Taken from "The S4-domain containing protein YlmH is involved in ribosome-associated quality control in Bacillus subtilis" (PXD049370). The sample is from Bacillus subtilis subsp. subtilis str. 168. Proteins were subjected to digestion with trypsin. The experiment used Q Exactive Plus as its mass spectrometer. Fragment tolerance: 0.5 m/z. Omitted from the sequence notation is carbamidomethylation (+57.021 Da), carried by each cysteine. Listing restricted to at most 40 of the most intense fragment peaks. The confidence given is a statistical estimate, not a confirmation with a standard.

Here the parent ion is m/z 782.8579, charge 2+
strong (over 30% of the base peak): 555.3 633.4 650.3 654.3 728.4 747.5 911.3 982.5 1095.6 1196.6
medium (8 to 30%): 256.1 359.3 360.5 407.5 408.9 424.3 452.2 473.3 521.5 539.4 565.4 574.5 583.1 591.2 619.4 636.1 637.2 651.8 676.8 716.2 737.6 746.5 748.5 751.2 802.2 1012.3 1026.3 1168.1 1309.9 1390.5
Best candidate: (ac)-VNITLACTECGER (leaning, 70%); else none of these (doubtful, 30%)
Measured neutral mass: 1563.701 Da
Labelled peaks: b2 256.1 | b4-H2O 452.2 | y4 521.5 | y9-H2O++ 539.4 | b5-H2O 565.4 | y5-NH3 633.4 | y5 650.3 | b6 654.3 | y6 751.2 | y7 911.3 | y8 982.5 | y9 1095.6 | y10 1196.6 | y11 1309.9 | b12 1390.5